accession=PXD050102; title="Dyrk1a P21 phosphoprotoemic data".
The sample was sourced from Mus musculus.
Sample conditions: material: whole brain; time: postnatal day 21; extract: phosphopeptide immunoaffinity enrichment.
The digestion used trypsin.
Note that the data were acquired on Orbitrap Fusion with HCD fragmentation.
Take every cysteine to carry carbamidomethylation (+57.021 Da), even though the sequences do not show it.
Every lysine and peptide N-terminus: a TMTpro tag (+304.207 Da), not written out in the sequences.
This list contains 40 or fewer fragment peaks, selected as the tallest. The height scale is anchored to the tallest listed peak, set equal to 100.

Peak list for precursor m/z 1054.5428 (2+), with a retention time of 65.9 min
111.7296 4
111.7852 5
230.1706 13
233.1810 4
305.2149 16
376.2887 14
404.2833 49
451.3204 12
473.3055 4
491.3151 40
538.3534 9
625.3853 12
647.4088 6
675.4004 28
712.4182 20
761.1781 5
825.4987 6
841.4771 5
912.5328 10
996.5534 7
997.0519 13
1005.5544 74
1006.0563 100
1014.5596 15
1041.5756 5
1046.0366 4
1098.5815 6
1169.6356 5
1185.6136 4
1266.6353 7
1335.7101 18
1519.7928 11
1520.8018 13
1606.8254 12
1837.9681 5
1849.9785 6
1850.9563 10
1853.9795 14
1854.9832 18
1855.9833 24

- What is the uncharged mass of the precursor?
  The expression (m/z − 1.00728) × 2 evaluates to 2107.071 Da.

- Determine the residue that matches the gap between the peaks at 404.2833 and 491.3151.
  With a residue mass of 87.0320, serine (S) matches the gap of 87.0318.

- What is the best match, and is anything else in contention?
  VSPSPS(ph)QESLSSSK
Posterior probability: 98%

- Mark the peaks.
  intact tag at 305.2149, a1 at 376.2887, b1 at 404.2833, y1 at 451.3204, b2-H2O at 473.3055, b2 at 491.3151, y2 at 538.3534, y3 at 625.3853, a4 at 647.4088, b4 at 675.4004, y4 at 712.4182, y5 at 825.4987, b6-H3PO4 at 841.4771, y6 at 912.5328, prec-H3PO4 2+ at 1005.5544, prec-H3PO4 2+ isotope at 1006.0563, y7 at 1041.5756, prec-NH3 2+ at 1046.0366, b8-H3PO4 at 1098.5815, y8 at 1169.6356, b9-H3PO4 at 1185.6136, y10-H3PO4 at 1335.7101, y12-H3PO4 at 1519.7928, y12-H3PO4 isotope at 1520.8018, y13-H3PO4 at 1606.8254

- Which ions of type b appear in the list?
  b1, b2 and b4.

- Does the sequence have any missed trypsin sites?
  No site was missed.